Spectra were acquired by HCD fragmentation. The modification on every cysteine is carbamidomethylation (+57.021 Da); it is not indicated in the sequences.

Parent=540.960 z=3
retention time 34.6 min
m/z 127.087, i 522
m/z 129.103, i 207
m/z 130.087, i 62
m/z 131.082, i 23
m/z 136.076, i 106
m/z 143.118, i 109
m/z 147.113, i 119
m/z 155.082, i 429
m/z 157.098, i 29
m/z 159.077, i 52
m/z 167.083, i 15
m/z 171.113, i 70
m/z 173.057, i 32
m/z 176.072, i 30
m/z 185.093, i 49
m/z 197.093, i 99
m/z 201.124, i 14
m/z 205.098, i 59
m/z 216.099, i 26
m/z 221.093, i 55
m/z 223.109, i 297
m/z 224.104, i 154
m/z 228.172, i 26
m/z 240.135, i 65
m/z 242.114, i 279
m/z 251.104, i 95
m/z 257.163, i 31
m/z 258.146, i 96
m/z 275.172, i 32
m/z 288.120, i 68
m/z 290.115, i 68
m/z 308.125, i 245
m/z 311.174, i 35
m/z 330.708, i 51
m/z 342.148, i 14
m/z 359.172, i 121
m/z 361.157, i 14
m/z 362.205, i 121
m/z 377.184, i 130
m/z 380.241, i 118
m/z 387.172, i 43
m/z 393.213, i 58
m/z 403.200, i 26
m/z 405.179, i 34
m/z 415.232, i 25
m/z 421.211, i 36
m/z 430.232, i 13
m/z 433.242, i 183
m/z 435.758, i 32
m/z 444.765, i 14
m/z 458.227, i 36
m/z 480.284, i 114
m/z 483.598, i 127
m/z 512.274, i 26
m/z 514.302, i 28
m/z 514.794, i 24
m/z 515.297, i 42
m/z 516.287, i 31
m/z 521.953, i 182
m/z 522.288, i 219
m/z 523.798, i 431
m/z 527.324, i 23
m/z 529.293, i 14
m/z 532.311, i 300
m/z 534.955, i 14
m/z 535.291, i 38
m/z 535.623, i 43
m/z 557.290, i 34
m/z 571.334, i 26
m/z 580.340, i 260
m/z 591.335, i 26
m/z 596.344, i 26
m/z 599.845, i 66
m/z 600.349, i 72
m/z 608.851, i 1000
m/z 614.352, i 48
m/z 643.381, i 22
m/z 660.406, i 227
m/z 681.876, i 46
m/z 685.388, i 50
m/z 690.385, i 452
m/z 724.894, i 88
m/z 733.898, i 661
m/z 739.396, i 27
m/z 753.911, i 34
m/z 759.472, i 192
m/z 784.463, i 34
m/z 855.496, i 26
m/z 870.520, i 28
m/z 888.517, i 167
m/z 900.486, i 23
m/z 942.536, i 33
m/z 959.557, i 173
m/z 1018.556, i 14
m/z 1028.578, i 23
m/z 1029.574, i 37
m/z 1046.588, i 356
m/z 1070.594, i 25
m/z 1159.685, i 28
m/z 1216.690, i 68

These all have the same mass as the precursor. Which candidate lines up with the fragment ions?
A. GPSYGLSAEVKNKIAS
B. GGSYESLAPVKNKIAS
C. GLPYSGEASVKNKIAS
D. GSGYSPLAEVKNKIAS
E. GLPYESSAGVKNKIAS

A fits best.

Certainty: 99%
Fragment matches: [(608.851, "y12++"), (733.898, "y14++"), (127.087, "a2"), (690.385, "y13++"), (523.798, "y10++"), (155.082, "b2"), (1046.588, "y10"), (532.311, "y5"), (223.109, "int SY-CO"), (242.114, "b3"), (580.340, "y11++"), (308.125, "int SYG"), (660.406, "y6"), (522.288, "y15+++ M+1"), (759.472, "y7"), (521.953, "y15+++"), (959.557, "y9"), (888.517, "y8"), (224.104, "b3-H2O"), (377.184, "a4"), (380.241, "y7++"), (480.284, "y9++"), (143.118, "int GL-CO"), (136.076, "imm Y"), (258.146, "y5-NH3++"), (251.104, "int SY"), (724.894, "y14-H2O++"), (600.349, "y12-H2O++ M+1"), (171.113, "int GL"), (288.120, "int SAE"), (290.115, "int SYG-H2O"), (1216.690, "y12"), (599.845, "y12-H2O++"), (221.093, "int YG"), (159.077, "y2-H2O"), (330.708, "y6++"), (185.093, "int PS"), (681.876, "y13-NH3++"), (387.172, "b4-H2O"), (421.211, "int SYGL"), (405.179, "b4"), (942.536, "y9-NH3"), (435.758, "y8-H2O++"), (157.098, "int PS-CO"), (514.302, "y5-H2O"), (228.172, "int VK"), (571.334, "y11-H2O++"), (514.794, "y10-H2O++"), (1028.578, "y10-H2O"), (643.381, "y6-NH3"), (167.083, "int PS-H2O"), (444.765, "y8++"), (201.124, "y4-NH3++"), (534.955, "parent-H2O+++")]